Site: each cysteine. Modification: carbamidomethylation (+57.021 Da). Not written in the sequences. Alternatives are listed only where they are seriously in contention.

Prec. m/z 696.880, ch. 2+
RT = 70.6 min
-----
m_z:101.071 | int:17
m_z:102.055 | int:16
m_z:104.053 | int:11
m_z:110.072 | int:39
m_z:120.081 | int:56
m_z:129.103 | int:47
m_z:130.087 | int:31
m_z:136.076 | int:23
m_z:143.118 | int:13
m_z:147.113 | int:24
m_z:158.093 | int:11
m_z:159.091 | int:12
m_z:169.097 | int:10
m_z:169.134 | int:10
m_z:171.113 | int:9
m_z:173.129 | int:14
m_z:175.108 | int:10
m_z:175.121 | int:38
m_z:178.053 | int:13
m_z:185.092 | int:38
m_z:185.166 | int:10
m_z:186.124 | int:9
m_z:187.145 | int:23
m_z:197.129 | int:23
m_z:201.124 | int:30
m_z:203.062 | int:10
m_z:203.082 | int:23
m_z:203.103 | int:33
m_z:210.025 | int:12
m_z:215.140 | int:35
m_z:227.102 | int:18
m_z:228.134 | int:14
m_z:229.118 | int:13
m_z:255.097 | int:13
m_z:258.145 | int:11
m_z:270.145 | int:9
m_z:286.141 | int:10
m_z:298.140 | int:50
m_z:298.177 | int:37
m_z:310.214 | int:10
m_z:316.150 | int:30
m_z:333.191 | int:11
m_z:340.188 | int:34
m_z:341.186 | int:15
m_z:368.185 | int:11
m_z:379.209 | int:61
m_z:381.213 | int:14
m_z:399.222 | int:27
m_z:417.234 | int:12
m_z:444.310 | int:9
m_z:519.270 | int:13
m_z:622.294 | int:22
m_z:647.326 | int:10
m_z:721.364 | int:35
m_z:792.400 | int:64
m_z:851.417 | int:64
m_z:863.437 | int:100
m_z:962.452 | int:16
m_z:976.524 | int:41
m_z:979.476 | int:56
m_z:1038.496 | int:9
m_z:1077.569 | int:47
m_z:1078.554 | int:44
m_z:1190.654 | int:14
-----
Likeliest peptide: TTLTLAAVQDGFR, 99%
Mods: none | Chemical formula: C61H101N17O20 | Explained intensity: 49% | Cleavages seen: 9 of 12 | From protein: Rhotekin (RTKN, Q9BST9) | Location: 262-274 | Precursor neutral mass: 1391.745 Da
Annotation:
175.12,y1
379.21,y3
622.29,y5
721.36,y6
792.40,y7
863.44,y8
976.52,y9
1077.57,y10
1190.65,y11
203.10,b2
417.23,b4
158.09,y1-NH3
185.09,b2-H2O
298.18,b3-H2O
399.22,b4-H2O
175.11,a2
143.12,AV-CO internal
171.11,AV internal
187.15,TL-CO internal
197.13,TL-H2O internal
215.14,TL internal
228.13,VQ internal
101.07,immonium Q
120.08,immonium F

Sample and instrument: Source organism: Homo sapiens. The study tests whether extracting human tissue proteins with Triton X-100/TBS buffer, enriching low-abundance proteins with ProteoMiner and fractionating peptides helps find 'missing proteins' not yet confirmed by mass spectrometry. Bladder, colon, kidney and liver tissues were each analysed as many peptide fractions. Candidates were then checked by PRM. Ion dissociation was performed by HCD.